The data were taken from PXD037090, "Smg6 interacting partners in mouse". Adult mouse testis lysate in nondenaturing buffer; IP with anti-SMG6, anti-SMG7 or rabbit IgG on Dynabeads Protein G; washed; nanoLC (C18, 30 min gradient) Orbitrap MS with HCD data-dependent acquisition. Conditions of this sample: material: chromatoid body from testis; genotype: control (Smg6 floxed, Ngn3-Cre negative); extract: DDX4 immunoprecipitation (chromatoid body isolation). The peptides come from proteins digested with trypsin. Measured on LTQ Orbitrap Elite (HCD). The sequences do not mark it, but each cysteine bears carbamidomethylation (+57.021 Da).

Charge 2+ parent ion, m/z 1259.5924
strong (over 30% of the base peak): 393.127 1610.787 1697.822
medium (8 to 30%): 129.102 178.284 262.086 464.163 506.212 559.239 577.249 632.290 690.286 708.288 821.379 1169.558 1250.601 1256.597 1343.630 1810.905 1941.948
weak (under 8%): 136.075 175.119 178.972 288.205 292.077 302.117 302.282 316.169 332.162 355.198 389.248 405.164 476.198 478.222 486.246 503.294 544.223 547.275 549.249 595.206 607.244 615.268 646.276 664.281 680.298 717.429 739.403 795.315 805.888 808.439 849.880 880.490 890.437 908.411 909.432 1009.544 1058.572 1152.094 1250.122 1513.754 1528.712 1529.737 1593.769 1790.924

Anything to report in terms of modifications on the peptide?
No modification to report.

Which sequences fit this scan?
TCMIAMISPGISSCEYTLNTLR
Reliability: confident
Also possible: none found

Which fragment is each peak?
1610.787 y14
1697.822 y15
393.127 b3
1343.630 y11
708.288 b6
262.086 b2
1810.905 y16
577.249 b5
1250.601 parent-18^2
506.212 b4
1941.948 y17
690.286 b6-18
1256.597 y10
559.239 b5-18
1169.558 y9
821.379 b7
503.294 y4
1593.769 y14-17
908.411 b8
175.119 y1
405.164 int CMI
389.248 y3
355.198 int ISPG
680.298 a6
476.198 int CMIA
316.169 int MIA
880.490 y7
717.429 y6
292.077 int CM
136.075 imm Y
288.205 y2
332.162 int MIS